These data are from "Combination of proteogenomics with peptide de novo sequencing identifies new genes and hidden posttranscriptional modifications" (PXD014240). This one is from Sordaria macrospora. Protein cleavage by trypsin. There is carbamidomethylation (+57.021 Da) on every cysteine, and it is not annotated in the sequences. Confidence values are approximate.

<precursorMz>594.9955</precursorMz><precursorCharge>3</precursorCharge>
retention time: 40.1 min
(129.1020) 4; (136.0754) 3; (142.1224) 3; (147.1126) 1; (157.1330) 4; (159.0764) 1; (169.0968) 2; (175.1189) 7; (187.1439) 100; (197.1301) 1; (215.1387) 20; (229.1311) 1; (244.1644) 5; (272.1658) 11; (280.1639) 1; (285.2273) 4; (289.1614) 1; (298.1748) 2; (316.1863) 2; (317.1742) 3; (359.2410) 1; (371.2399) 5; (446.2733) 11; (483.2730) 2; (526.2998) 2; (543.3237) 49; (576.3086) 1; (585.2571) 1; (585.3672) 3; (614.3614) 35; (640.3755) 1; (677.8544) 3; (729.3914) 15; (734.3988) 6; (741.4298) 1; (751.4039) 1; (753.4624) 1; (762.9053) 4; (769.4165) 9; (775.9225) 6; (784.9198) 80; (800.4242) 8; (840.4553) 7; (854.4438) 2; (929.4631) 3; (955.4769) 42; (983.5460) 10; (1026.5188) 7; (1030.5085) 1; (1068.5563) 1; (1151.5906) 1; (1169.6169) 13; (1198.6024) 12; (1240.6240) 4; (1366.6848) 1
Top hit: TITLRPATEADAPSIAR
Match probability: 99%
PTMs: none; Error: +0.6 ppm; Cleavages seen: 14 of 16; Source protein: N-acetyltransferase domain-containing protein (SMACR_08520, A0A8S8ZBA3); Location: 2-18; Protein's organism: Sordaria macrospora; Observed mass: 1781.965 Da
Assigned peaks:
- 169.0968: internal PA
- 175.1189: y1+
- 187.1439: a2+
- 197.1301: b2-H2O+
- 215.1387: b2+
- 229.1311: y2-NH3+
- 272.1658: y5++
- 298.1748: b3-H2O+
- 316.1863: b3+
- 359.2410: y3+
- 371.2399: internal TLR
- 446.2733: y4+
- 483.2730: b9-H2O++
- 526.2998: y5-NH3+
- 543.3237: y5+
- 576.3086: b11-H2O++
- 585.3672: b5+
- 614.3614: y6+
- 677.8544: y13++
- 729.3914: y7+
- 734.3988: y14++
- 753.4624: b7+
- 769.4165: b15++
- 775.9225: y15-H2O++
- 784.9198: y15++
- 800.4242: y8+
- 929.4631: y9+
- 983.5460: b9+
- 1030.5085: y10+
- 1151.5906: b11-H2O+
- 1169.6169: b11+
- 1198.6024: y12+